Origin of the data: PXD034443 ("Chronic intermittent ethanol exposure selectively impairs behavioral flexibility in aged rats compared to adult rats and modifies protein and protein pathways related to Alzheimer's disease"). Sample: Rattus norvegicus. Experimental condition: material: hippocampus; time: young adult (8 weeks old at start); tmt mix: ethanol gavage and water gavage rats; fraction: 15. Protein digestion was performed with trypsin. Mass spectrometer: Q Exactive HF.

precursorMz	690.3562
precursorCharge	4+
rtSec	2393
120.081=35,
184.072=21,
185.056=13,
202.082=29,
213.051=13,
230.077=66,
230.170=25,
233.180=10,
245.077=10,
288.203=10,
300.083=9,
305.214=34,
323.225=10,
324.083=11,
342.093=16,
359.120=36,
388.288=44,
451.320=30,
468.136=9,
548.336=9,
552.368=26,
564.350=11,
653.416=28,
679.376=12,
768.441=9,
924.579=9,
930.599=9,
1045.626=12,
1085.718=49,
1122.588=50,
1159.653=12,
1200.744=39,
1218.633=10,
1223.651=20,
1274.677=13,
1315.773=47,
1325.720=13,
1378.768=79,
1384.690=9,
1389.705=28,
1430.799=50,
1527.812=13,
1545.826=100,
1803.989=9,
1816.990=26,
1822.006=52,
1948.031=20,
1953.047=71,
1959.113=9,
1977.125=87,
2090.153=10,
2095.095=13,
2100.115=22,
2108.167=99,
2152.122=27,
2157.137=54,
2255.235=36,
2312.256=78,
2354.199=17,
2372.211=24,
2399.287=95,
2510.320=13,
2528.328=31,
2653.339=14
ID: NDESGFMK[TMTpro]DDDDK[TMTpro]TTK[TMTpro] (confidence 99%)
PTMs: a TMTpro tag on K8, a TMTpro tag on K13 and a TMTpro tag on K16; Theoretical neutral mass: 2757.3949 Da; Precursor error: +0.3 ppm; Explained intensity: 33%; Bond coverage: 10 of 15
What each peak is: 1545.83 [y8] | 230.08 [b2] | 1430.80 [y7] | 1085.72 [y4] | 1315.77 [y6] | 1200.74 [y5] | 359.12 [b3] | 120.08 [F immonium] | 305.21 [tag ion] | 451.32 [y1] | 202.08 [a2] | 653.42 [y3] | 552.37 [y2] | 342.09 [b3-NH3] | 213.05 [b2-NH3] | 1527.81 [y8-H2O] | 679.38 [MK[TMTpro]D internal] | 768.44 [GFMK[TMTpro] internal]